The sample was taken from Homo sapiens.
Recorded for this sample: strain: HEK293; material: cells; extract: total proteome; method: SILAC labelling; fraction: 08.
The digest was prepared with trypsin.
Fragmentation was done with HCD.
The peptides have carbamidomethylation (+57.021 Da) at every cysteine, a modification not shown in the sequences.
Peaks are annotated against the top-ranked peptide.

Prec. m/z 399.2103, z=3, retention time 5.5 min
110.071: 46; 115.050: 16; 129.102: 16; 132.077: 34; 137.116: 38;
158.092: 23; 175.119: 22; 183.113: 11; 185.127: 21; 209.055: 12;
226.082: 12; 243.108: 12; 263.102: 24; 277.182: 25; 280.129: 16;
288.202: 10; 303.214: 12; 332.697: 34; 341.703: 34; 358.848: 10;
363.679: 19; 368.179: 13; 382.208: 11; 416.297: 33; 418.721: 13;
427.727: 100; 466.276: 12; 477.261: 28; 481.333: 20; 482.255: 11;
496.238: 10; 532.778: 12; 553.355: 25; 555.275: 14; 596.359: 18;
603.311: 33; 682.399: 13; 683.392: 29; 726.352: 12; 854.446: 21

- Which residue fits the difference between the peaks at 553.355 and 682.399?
  Gap of 129.044 observed, consistent with residue mass 129.043 for glutamate (E).

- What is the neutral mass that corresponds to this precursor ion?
  1194.609 Da, where the mass equals 3 times (m/z − 1.00728).

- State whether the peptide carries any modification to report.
  None.

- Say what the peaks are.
  303.214,y2 +RK
416.297,y3 +L
553.355,y4 +H
277.182,y4++
682.399,y5 +E
341.703,y5++
854.446,y7 +GD
427.727,y7++
477.261,y8++ +V
243.108,b2 +NQ
129.102,y1-H2O
332.697,y5-H2O++
418.721,y7-H2O++
532.778,y9-NH3++
226.082,b2-NH3
110.071,immonium H

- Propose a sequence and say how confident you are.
  NQVGDEHLRK [99%]

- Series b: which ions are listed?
  b2.

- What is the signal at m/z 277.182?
  You are looking at y4++ at m/z 277.182, which corresponds to the last 4 residues (HLRK), charge 2+.

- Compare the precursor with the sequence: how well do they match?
  theoretical_mz=399.2108; error=-1.2 ppm.